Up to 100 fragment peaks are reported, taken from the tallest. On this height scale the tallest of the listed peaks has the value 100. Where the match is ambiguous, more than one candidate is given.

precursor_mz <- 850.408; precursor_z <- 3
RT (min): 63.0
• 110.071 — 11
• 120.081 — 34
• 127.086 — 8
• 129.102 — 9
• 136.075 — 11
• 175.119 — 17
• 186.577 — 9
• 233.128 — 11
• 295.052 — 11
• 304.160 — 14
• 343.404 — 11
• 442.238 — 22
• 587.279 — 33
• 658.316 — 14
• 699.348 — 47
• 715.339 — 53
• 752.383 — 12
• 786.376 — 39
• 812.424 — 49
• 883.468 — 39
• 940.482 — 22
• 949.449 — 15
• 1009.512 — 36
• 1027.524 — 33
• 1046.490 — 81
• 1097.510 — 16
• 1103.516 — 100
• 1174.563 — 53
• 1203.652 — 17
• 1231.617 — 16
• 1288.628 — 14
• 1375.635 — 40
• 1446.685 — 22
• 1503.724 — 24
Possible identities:
1. RGEEGAVLAGSFGGSAGPYAGAGPEER, probability 0.99
Mods: none
Intensity explained: 88%
Bond coverage: 18 of 26
Source protein: K Homology domain-containing protein (TGME49_209210, S8FEY2)
Organism: Toxoplasma gondii
Measured neutral mass: 2548.202 Da
Stretches of unproven order: R1-V7, G23-E25
Fragment ions: immonium F = 120.081, immonium Y = 136.075, y1 = 175.119, y2 = 304.160, b9++ = 442.238, y5 = 587.279, y6 = 658.316, b7 = 699.348, y7 = 715.339, y8 = 786.376, b8 = 812.424, b9 = 883.468, b10 = 940.482, y9 = 949.449, b11-H2O = 1009.512, b11 = 1027.524, y10 = 1046.490, y11 = 1103.516, b12 = 1174.563, b13 = 1231.617, b14 = 1288.628, b15 = 1375.635, b16 = 1446.685, b17 = 1503.724

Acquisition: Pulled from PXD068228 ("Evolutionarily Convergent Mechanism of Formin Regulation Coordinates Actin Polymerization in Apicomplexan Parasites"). Organism of origin: Toxoplasma gondii ME49. Sample conditions: strain: ME49; extract: in-gel tryptic digest. Proteolytic enzyme: trypsin. Acquisition instrument: Orbitrap Eclipse.